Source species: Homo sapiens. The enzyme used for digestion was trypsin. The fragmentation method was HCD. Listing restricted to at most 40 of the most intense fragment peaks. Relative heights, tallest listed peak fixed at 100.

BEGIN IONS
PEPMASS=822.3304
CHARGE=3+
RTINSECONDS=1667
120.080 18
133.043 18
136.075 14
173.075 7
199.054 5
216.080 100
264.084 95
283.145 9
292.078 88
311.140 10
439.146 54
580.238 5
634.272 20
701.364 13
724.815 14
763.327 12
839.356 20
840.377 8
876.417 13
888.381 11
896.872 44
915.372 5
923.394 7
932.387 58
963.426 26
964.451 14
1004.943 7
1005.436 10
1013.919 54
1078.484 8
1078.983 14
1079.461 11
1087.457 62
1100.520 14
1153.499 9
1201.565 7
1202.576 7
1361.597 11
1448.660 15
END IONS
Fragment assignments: imm. F = 120.080, a1 = 133.043, imm. Y = 136.075, a2 = 264.084, internal FY-CO = 283.145, b2 = 292.078, internal FY = 311.140, b3 = 439.146, y5 = 634.272, y14²⁺ = 839.356, y15²⁺ = 896.872, y16²⁺ = 932.387, y8 = 963.426, y17²⁺ = 1013.919, y18²⁺ = 1087.457
Rank 1: C(+57.02)MFYADTQSC(+57.02)THSLQ(+0.98)GQNC(+57.02)R, 90%
Mods: carbamidomethylation on C1, carbamidomethylation on C10, deamidation on Q15 and carbamidomethylation on C19 | Chemical formula: C98H149N31O36S4 | Calculated mass: 2463.9664 Da | Precursor error: +1.2 ppm | Intensity explained: 64% | Protein: Thyroglobulin (TG, P01266) | Neutral mass: 2463.969 Da | Order taken from the database: C1-M2, T7-H12, S13-Q15, G16-R20